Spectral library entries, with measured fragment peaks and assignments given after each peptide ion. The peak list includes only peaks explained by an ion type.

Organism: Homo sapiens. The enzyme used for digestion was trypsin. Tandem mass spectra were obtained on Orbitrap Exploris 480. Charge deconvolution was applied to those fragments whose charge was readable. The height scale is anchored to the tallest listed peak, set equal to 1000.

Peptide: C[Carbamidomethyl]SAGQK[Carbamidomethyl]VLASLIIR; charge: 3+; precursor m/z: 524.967
157.1337=36 int. LA-28
159.0762=86 int. SA
173.1283=109 int. SL-28
175.1189=412 y1
185.1287=36 int. LA
185.1648=123 int. VL-28
186.0871=59 int. GQ
199.1801=64 int. LI-28
201.1234=181 int. SL
213.1603=59 int. VL
220.0750=419 a2
227.1753=56 int. LI
230.0593=76 b2-18
248.0697=264 b2
254.1499=71 int. LAS-18
271.1760=111 y2-17
272.1602=65 int. LAS
288.2028=268 y2
296.1977=38 int. SLI-18
301.0963=138 b3-18
314.2077=148 int. SLI
319.1059=92 b3
336.6420=198 b6-17^2
384.2621=41 y3-17
385.2444=50 int. LASL
394.6891=90 b7^2
401.2873=253 y3
442.7201=40 b8-17^2
504.1882=78 b5
514.3696=161 y4
535.3590=44 y9^2
601.4030=591 y5
627.9000=45 y11^2
663.4149=82 y12^2
672.4404=1000 y6
689.3035=47 b6
706.9338=41 y13^2
771.3458=68 b7-17
785.5238=830 y7
788.3732=80 b7
884.5922=327 y8
1069.7083=84 y9
Estimated confidence: high

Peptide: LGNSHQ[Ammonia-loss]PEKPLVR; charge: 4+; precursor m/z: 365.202
158.0928=16 y1-17
171.1126=22 b2
172.0717=34 int. GN
175.1190=201 y1
183.1490=99 int. PL-28
197.1031=17 int. SH-28
199.1083=31 int. PE-28
207.0878=15 int. SH-18
211.1443=74 int. PL
221.1041=13 int. HQ[Ammonia-loss]-28
225.0978=80 int. SH
227.1029=26 int. PE
242.6656=404 y4^2
249.0978=24 int. HQ[Ammonia-loss]
255.1264=13 b5^2
257.1603=57 a3
274.1873=165 y2
280.1764=21 y7^3
298.2002=10 y5-17^2
306.7136=35 y5^2
310.2129=15 int. PLV
310.6436=13 b6^2
337.1861=13 int. PEK-18
355.1986=33 int. PEK
370.2461=27 y3-17
387.2715=308 y3
391.8858=14 y10^3
396.1624=48 int. GNSH
419.7607=34 y7^2
448.9051=115 y12^3
467.2981=61 y4-17
475.2779=56 y8^2
484.3242=1000 y4
492.2209=13 b5-17
534.8005=137 y9-18^2
587.3250=72 y10^2
612.4183=65 y5
741.4601=35 y6
838.5177=42 y7
949.5429=43 y8
Estimated confidence: high

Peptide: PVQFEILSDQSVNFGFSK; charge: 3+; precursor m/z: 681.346
159.1126=98 int. SV-28
169.1336=260 a2
173.1283=49 int. LS-28
175.0713=64 int. SD-28
187.1078=39 int. SV
197.1285=230 b2
199.1808=49 int. IL-28
201.1233=104 int. LS
203.0661=190 int. SD
205.0971=31 int. FG
214.1190=37 int. VN
216.1340=91 y2-18
227.1755=35 int. IL
228.1340=32 int. VQ
234.1236=52 int. NF-28
234.1447=413 y2
244.0928=125 int. DQ
248.1388=33 int. QF-28
262.1183=133 int. NF
276.1344=82 int. QF
277.1184=65 int. FE
298.1398=69 int. LSD-18
301.1517=93 int. SVN
313.1151=56 int. SDQ-18
316.1504=41 int. LSD
319.1406=124 int. NFG
325.1869=591 b3
331.1244=121 int. SDQ
381.2128=167 y3
387.1654=40 int. QFE-18
390.2021=58 int. FEI
405.1766=172 int. QFE
438.2358=362 y4
444.2102=39 int. LSDQ
444.2602=52 a4
455.2283=47 b4-17
472.2543=222 b4
498.2522=72 y9-18^2
518.2597=80 int. QFEI
573.3058=101 a5
583.2891=35 b5-18
584.2744=37 b5-17
585.3035=282 y5
601.2978=897 b5
686.3879=91 a6
696.3727=41 b6-18
697.3610=32 b6-17
699.3461=674 y6
714.3820=1000 b6
798.4144=388 y7
827.4650=224 b7
867.4376=34 y8-18
885.4465=615 y8
914.5015=56 b8
996.4794=197 y9-17
1013.5031=133 y9
1029.5267=55 b9
1110.5262=32 y10-18
1128.5355=140 y10
1197.5505=55 y11-18
1198.5422=90 y11-17
1215.5634=202 y11
1226.6113=50 b11-18
1227.5985=31 b11-17
1328.6521=31 y12
1329.6515=34 y12 13C
Estimated confidence: very high

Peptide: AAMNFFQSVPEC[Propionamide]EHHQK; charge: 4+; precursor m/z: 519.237
175.0895=18 int. AM-28
198.0872=87 int. QS-18
199.1077=91 int. PE-28
203.0843=29 int. AM
216.0976=14 int. QS
227.1028=79 int. PE
234.1231=47 int. NF-28
246.0902=111 int. MN
257.1605=46 y2-18
258.1452=75 y2-17
262.1185=46 int. NF
266.1241=43 int. HQ
274.1215=29 b3
275.1248=37 int. HH
275.1708=59 y2
276.1345=40 int. FQ
317.1279=37 int. AMN
360.1639=38 y8^3
388.1643=50 b4
393.1593=40 int. MNF
409.1856=23 int. NFF
412.2296=77 y3
423.2027=27 int. FFQ
426.6925=37 y6^2
464.1966=32 int. AMNF
507.2385=37 a5
530.1911=43 int. PEC[Propionamide]E
530.7332=66 y8-18^2
535.2327=160 b5
539.7400=1000 y8^2
549.2890=47 y4
589.2759=40 y9^2
632.7916=46 y10^2
633.2922=61 y10^2 13C
667.2496=67 int. PEC[Propionamide]EH
678.3322=22 y5
687.8155=36 y11-18^2
688.3077=118 y11-17^2
696.8190=30 y11^2
770.3538=14 y12^2
804.3114=68 int. PEC[Propionamide]EHH
852.3762=101 y6
981.4189=74 y7
1078.4730=276 y8
Estimated confidence: high